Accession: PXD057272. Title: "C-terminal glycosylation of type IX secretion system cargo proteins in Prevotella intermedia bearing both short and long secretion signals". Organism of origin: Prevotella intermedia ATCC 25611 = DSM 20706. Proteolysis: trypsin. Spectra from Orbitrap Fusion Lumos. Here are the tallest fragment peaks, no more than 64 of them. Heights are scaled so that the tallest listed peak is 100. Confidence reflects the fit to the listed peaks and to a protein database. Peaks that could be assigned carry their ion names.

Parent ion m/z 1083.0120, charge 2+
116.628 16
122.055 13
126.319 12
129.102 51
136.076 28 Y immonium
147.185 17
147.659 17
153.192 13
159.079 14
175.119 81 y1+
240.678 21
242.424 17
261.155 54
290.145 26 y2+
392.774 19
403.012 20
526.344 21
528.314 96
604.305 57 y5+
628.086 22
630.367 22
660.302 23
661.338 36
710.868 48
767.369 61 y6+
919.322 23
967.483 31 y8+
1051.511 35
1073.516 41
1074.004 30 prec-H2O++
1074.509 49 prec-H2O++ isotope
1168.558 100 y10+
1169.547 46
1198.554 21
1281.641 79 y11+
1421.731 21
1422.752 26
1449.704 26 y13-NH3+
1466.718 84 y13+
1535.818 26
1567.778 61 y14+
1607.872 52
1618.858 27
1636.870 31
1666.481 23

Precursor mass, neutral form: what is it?
Subtract 1.00728 from the m/z and multiply the result by 2: 2164.009 Da.

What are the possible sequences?
ISM[Oxidation]SYTGQLSNSIYGKEDR
Posterior probability: 0.99

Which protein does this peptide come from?
Kinase (CTM50_11240, A0A2D3NFS9), residues 473 to 491 (shared; other genes: 12).